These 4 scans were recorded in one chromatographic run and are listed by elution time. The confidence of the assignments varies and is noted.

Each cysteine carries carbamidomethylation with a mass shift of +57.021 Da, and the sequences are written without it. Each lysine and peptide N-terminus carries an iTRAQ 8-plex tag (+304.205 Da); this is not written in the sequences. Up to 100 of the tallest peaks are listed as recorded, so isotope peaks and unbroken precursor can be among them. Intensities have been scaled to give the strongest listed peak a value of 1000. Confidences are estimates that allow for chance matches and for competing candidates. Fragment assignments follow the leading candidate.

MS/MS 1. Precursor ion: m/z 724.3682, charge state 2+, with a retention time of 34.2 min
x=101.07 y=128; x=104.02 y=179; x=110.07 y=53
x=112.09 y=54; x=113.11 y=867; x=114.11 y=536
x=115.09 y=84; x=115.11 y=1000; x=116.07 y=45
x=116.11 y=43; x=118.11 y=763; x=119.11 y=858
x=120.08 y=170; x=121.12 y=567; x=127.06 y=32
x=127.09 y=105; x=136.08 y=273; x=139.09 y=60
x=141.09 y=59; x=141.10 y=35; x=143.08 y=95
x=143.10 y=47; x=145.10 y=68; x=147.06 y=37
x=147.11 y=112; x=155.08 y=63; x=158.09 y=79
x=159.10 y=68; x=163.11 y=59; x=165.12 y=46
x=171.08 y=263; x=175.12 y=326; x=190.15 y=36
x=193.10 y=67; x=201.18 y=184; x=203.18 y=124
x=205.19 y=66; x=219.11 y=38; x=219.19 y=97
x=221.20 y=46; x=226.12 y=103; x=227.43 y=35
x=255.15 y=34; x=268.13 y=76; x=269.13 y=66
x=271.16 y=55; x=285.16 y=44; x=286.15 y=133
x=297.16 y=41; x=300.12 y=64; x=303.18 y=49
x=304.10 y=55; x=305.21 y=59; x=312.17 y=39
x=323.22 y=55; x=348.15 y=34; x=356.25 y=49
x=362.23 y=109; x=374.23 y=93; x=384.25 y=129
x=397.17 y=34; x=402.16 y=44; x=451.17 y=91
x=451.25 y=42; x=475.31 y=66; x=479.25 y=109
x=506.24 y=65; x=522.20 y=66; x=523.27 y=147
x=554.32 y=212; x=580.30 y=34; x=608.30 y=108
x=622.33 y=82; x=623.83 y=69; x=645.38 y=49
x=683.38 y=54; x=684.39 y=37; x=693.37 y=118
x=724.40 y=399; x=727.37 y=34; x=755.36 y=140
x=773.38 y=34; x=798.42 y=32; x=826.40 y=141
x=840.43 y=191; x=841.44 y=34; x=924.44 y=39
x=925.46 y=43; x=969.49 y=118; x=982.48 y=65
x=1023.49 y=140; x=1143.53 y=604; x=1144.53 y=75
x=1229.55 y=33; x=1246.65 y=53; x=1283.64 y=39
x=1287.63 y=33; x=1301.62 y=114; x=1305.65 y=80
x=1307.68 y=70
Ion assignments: nothing assigned
Peptide matches: unassigned

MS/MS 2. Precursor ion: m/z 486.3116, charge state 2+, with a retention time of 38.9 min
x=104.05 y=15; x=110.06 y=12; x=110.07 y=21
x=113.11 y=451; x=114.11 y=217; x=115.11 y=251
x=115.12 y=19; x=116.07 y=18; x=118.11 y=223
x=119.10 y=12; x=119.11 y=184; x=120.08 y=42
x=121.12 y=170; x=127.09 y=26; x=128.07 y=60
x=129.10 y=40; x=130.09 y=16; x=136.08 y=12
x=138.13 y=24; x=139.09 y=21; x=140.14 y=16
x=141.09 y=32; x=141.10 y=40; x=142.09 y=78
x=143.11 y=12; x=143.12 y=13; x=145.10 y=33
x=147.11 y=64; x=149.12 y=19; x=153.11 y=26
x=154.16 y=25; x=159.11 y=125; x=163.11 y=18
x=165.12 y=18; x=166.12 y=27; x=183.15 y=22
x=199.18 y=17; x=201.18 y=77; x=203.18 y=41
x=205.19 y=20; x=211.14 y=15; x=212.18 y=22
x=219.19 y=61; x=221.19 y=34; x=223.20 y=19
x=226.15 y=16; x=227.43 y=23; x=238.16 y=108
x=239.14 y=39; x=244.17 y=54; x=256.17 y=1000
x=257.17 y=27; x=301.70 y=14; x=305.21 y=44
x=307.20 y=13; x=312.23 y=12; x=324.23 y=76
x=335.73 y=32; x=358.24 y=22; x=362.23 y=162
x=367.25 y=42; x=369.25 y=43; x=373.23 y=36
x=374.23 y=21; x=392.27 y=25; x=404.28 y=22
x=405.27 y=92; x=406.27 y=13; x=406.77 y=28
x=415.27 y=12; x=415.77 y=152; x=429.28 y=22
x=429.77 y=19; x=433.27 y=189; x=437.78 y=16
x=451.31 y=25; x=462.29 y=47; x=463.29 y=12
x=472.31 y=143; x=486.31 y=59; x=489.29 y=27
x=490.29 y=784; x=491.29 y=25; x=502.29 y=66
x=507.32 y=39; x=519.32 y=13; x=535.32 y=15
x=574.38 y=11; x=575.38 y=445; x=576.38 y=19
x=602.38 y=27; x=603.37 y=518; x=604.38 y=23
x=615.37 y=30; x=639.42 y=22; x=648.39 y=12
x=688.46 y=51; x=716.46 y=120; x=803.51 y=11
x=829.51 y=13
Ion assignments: nothing assigned
Peptide matches: no reliable match

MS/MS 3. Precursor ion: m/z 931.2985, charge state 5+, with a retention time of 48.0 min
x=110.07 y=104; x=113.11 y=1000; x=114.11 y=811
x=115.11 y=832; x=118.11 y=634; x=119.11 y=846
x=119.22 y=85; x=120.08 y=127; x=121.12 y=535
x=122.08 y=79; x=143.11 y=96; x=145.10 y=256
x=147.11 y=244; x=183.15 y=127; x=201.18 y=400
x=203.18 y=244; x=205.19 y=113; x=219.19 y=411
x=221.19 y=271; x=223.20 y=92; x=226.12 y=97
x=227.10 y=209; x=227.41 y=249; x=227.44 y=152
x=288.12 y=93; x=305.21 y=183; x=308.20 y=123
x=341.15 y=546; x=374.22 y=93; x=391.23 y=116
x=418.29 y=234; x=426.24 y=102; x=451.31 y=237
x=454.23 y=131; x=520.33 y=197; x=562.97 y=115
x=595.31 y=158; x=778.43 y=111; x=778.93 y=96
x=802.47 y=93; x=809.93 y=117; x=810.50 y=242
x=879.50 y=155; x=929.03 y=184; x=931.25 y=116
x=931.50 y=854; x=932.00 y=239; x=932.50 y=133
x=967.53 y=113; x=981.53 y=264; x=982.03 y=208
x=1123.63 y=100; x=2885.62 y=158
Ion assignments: nothing assigned
Peptide matches: not identified

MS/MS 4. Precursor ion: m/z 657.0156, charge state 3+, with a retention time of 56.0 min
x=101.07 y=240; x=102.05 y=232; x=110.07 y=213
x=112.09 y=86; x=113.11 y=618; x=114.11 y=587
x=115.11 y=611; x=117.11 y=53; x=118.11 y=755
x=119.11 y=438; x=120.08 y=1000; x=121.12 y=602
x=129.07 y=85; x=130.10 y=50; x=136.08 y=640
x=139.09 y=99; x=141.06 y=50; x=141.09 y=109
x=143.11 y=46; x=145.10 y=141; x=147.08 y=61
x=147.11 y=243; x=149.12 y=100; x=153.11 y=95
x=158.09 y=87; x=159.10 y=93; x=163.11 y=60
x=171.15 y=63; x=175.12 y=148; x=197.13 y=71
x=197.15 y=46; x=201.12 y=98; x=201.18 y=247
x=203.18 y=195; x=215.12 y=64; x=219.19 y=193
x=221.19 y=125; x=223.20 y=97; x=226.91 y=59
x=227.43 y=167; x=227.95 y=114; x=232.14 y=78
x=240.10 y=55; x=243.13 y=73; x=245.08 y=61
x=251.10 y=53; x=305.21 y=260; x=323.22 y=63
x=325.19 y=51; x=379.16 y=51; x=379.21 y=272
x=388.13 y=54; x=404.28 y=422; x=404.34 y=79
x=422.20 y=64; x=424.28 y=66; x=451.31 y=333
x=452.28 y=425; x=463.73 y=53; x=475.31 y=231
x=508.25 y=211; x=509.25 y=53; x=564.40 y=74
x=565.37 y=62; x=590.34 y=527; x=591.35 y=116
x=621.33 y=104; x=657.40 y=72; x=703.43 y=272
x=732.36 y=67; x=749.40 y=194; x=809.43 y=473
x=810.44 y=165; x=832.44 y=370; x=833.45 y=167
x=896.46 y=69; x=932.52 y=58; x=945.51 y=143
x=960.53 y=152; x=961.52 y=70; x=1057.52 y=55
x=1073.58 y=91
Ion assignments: nothing assigned
Peptide matches: no peptide assigned

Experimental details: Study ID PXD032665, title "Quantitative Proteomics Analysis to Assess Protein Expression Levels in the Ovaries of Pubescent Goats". Origin (species): Capra hircus. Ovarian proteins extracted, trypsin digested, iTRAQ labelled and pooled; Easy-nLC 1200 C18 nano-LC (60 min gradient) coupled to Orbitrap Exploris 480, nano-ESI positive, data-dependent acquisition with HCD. The protease here was trypsin.